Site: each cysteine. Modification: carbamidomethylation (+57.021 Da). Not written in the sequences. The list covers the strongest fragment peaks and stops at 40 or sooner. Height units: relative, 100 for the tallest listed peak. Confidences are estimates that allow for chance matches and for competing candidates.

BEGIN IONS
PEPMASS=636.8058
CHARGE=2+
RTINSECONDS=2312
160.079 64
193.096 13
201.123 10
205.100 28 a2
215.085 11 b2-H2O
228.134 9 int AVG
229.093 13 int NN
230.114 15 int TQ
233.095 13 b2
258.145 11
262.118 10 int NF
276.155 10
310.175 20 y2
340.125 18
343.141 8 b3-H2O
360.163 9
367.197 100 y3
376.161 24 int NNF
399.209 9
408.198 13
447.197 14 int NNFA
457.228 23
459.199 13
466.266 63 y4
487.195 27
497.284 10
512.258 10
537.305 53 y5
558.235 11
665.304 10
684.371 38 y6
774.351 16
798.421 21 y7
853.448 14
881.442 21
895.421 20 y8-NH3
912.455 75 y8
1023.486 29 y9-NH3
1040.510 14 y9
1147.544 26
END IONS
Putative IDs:
* MTQNNFAVGYK - firm
Molecular formula: C56H85N15O17S
Calculated mass: 1271.5969 Da
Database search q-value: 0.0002
Residues the ladder does not order: M1-T2, Y10-K11

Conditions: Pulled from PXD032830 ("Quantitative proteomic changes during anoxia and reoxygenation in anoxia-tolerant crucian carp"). Sample details: organism: Carassius carassius. Proteins were proteolysed with trypsin. MS used: Q Exactive.